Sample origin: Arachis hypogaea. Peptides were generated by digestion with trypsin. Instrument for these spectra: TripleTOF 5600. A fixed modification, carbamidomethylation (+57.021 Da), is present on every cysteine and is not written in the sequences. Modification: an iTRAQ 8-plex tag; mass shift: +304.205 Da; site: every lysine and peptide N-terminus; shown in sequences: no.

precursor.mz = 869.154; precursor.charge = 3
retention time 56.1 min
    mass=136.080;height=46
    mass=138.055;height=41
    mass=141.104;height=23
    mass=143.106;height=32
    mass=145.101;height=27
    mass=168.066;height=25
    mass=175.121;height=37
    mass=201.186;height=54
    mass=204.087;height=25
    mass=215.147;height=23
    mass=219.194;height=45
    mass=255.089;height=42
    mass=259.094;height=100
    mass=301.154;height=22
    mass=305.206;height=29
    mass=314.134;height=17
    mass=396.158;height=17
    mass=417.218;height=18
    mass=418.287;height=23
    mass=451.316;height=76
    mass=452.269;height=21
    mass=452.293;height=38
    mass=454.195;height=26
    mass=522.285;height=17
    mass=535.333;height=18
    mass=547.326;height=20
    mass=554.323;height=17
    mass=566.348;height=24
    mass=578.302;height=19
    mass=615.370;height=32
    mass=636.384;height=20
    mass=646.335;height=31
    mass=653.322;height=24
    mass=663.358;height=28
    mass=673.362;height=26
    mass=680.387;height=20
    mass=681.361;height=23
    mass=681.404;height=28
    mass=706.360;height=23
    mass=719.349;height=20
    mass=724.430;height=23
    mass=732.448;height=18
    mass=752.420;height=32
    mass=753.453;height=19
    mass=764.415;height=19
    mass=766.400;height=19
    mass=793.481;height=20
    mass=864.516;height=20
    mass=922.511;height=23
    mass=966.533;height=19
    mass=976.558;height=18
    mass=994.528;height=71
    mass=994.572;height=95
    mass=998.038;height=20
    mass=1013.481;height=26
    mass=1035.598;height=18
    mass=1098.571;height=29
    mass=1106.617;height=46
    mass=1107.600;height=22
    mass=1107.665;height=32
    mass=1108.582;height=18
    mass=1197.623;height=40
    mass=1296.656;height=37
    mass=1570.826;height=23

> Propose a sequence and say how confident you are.
FTQAIELYTQAIELNDK (confidence 99%)

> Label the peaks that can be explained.
451.316 = y1; 566.348 = y2; 663.358 = y3-17; 680.387 = y3; 724.430 = a4; 752.420 = b4; 793.481 = y4; 922.511 = y5; 1035.598 = y6; 1106.617 = y7; 1570.826 = b11